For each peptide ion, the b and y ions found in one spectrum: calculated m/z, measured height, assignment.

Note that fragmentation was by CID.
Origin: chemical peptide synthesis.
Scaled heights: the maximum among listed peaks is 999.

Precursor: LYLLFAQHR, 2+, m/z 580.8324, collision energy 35
175.119=28 [y1]  256.140=2 [y4^2]  277.155=394 [b2]  312.178=102 [y2]  329.675=67 [y5^2]  386.217=83 [y6^2]  390.239=416 [b3]  440.236=163 [y3]  442.759=553 [y7^2]  503.323=78 [b4]
511.274=473 [y4]  524.290=144 [y8^2]  650.391=61 [b5]  658.342=999 [y5]  721.428=46 [b6]  771.426=592 [y6]  849.487=38 [b7]  884.510=353 [y7]  986.546=67 [b8]  1047.573=11 [y8]

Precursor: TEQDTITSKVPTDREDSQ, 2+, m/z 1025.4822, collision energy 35
349.135=1 [y3]  359.156=6 [b3]  474.183=27 [b4]  478.178=4 [y4]  552.283=2 [b10^2]  575.231=24 [b5]  587.789=1 [y10^2]  600.809=2 [b11^2]  631.305=6 [y11^2]  634.279=178 [y5]
651.333=1 [b12^2]  681.828=6 [y12^2]  688.315=41 [b6]  738.370=9 [y13^2]  749.306=12 [y6]  786.897=8 [b14^2]  788.894=205 [y14^2]  789.362=205 [b7]  846.408=45 [y15^2]  850.354=24 [y7]
851.418=50 [b15^2]  876.395=23 [b8]  908.932=544 [b16^2]  910.437=148 [y16^2]  947.406=999 [y8]  952.448=74 [b17^2]  974.958=13 [y17^2]  1004.490=47 [b9]  1046.475=247 [y9]  1103.558=434 [b10]
1174.570=90 [y10]  1200.611=7 [b11]  1261.602=126 [y11]  1301.658=5 [b12]  1362.650=226 [y12]  1416.685=127 [b13]  1475.734=37 [y13]  1572.786=2 [b14]  1576.781=35 [y14]  1691.808=11 [y15]
1701.829=1 [b15]  1816.856=2 [b16]  1819.867=1 [y16]  1903.888=1 [b17]

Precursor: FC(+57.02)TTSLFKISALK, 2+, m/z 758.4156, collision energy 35
260.197=114 [y2]  308.106=283 [b2]  330.226=62 [y6^2]  331.234=138 [y3]  409.154=135 [b3]  418.266=351 [y4]  460.302=61 [y8^2]  493.244=126 [b8^2]  503.818=86 [y9^2]  510.202=44 [b4]
531.350=306 [y5]  554.342=141 [y10^2]  593.302=91 [b10^2]  597.234=138 [b5]  604.866=619 [y11^2]  628.821=377 [b11^2]  659.445=535 [y6]  684.881=654 [y12^2]  685.363=654 [b12^2]  710.318=348 [b6]
806.513=746 [y7]  857.386=73 [b7]  919.598=367 [y8]  985.481=85 [b8]  1006.630=632 [y9]  1098.565=262 [b9]  1107.677=548 [y10]  1185.597=134 [b10]  1208.725=999 [y11]  1256.634=198 [b11]
1368.755=10 [y12]  1369.718=272 [b12]

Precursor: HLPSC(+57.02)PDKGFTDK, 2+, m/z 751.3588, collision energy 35
251.150=253 [b2]  262.140=24 [y2]  348.190=18 [y6^2]  348.203=18 [b3]  363.187=17 [y3]  404.176=8 [b7^2]  435.235=14 [b4]  454.230=14 [y8^2]  468.224=2 [b8^2]  510.256=15 [y4]
534.245=22 [y9^2]  567.277=62 [y5]  570.269=25 [b10^2]  595.266=46 [b5]  620.793=19 [b11^2]  626.287=323 [y11^2]  678.306=179 [b12^2]  682.829=163 [y12^2]  695.372=217 [y6]  807.345=85 [b7]
810.399=5 [y7]  907.452=43 [y8]  935.440=35 [b8]  992.462=2 [b9]  1067.483=30 [y9]  1139.530=34 [b10]  1154.515=16 [y10]  1240.578=9 [b11]  1251.567=999 [y11]  1355.605=57 [b12]
1364.651=11 [y12]

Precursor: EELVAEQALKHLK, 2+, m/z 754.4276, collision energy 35
259.092=146 [b2]  260.197=105 [y2]  355.240=45 [y6^2]  372.177=250 [b3]  397.256=498 [y3]  419.269=19 [y7^2]  471.245=103 [b4]  519.309=148 [y9^2]  525.351=265 [y4]  542.282=54 [b5]
556.303=12 [b10^2]  568.843=366 [y10^2]  624.833=181 [b11^2]  625.385=937 [y11^2]  638.435=265 [y5]  671.325=99 [b6]  681.375=999 [b12^2]  689.906=132 [y12^2]  709.472=440 [y6]  799.383=114 [b7]
837.531=287 [y7]  870.420=206 [b8]  966.573=495 [y8]  983.504=271 [b9]  1037.610=890 [y9]  1111.599=125 [b10]  1136.679=208 [y10]  1248.658=38 [b11]  1249.763=69 [y11]  1361.742=111 [b12]

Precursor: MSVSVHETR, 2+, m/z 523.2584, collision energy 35
175.119=33 [y1]  219.080=87 [b2]  271.638=108 [y4^2]  276.167=442 [y2]  318.148=50 [b3]  321.157=48 [b6^2]  321.172=48 [y5^2]  364.688=231 [y6^2]  385.679=2 [b7^2]  405.180=377 [b4]
405.209=377 [y3]  414.222=782 [y7^2]  436.203=2 [b8^2]  457.738=514 [y8^2]  504.249=33 [b5]  542.268=999 [y4]  641.308=464 [b6]  641.337=464 [y5]  728.369=947 [y6]  770.350=323 [b7]
827.437=267 [y7]  871.398=40 [b8]  914.469=208 [y8]

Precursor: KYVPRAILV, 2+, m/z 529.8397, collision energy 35
231.170=62 [y2]  286.200=11 [y5^2]  292.166=98 [b2]  322.698=3 [b5^2]  334.726=11 [y6^2]  344.254=20 [y3]  358.216=15 [b6^2]  384.261=37 [y7^2]  391.234=212 [b3]  414.758=129 [b7^2]
471.300=634 [b8^2]  488.287=13 [b4]  571.393=12 [y5]  644.388=8 [b5]  668.445=943 [y6]  715.425=10 [b6]  767.514=612 [y7]  828.509=112 [b7]  930.577=999 [y8]  941.593=67 [b8]